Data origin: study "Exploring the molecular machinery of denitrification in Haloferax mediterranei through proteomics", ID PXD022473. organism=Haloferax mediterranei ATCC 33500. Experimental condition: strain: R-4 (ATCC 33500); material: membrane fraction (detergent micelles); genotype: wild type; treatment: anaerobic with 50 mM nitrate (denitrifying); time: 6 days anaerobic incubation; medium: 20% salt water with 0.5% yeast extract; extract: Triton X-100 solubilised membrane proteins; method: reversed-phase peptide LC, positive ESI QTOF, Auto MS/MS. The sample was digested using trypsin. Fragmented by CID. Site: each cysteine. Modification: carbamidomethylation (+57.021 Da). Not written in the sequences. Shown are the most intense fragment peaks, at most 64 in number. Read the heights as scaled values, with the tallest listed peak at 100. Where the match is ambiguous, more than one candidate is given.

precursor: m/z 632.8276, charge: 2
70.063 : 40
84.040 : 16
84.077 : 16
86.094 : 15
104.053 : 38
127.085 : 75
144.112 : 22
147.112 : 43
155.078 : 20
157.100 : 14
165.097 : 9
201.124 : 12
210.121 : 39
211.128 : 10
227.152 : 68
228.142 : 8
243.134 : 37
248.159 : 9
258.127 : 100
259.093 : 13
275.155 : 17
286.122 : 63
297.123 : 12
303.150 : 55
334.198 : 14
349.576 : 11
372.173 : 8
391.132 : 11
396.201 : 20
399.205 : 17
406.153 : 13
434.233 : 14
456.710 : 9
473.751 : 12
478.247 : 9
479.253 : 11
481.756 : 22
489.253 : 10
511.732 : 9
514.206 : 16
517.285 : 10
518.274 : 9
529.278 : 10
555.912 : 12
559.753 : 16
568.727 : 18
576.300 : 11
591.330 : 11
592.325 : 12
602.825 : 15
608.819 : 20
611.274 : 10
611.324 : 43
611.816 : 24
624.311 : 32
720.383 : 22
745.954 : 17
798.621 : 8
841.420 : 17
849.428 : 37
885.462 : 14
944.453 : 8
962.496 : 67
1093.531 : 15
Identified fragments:
  86.094 imm. L/I
  104.053 imm. M
  144.112 a1
  147.112 y1
  248.159 y2
  275.155 a2
  286.122 b2-NH3
  303.150 b2
  372.173 internal LEE
  399.205 b3-NH3
  478.247 y4
  481.756 y8^2+
  591.330 y5
  624.311 precursor-NH3^2+
  720.383 y6
  849.428 y7
  962.496 y8
  1093.531 y9
Peptide matches:
1. K(carb)MLEEIETTK 85%
Mods: carbamylation on K1; Monoisotopic mass: 1263.6381 Da; Mass error: +2.0 ppm; Matched intensity: 35%; Cleavages seen: 8 of 9; Order taken from the database: E7-T8